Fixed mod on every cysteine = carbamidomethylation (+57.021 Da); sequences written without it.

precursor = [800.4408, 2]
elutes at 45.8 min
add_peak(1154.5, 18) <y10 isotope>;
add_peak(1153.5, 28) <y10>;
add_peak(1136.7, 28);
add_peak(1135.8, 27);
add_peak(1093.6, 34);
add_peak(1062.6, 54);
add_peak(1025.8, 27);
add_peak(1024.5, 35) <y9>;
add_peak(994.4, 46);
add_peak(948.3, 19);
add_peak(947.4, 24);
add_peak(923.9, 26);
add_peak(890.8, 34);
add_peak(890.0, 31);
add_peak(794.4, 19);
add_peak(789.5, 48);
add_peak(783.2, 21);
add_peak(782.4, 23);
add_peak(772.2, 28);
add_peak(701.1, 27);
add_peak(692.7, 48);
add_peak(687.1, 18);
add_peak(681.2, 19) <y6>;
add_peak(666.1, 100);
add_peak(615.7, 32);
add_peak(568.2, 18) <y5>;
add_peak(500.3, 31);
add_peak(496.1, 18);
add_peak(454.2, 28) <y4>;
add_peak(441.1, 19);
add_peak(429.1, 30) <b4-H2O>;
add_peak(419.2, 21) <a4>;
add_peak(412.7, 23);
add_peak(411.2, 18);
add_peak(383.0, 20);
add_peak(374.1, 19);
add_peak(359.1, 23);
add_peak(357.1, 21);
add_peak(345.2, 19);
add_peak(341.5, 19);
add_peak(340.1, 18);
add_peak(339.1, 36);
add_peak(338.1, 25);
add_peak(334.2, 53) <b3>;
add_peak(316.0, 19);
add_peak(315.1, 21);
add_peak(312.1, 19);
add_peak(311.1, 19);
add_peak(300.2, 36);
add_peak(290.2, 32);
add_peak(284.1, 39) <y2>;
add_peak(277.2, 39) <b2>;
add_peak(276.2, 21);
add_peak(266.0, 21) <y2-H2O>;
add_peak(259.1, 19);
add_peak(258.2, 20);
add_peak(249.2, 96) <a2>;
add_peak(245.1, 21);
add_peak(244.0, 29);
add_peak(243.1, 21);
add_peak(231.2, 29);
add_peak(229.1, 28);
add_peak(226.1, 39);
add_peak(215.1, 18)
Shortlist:
1. YLGIETLEINGIHK (99%)
Formula: C73H118N18O22
Error: +0.1 ppm
Matched intensity: 24%
Cleavages seen: 8 of 13
Protein match: Transcription-repair-coupling factor (mfd, P37474)
Precursor neutral mass: 1598.867 Da

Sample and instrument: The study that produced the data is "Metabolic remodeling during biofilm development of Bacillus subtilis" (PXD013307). The sample was prepared from Bacillus subtilis subsp. subtilis NCIB 3610 = ATCC 6051 = DSM 10. Sample details: strain: NCIB 3610; material: pellicle biofilm cells; time: 32 h. The proteins had been digested by trypsin. Dissociation method: HCD. Fragment m/z values are accurate only to about 0.5.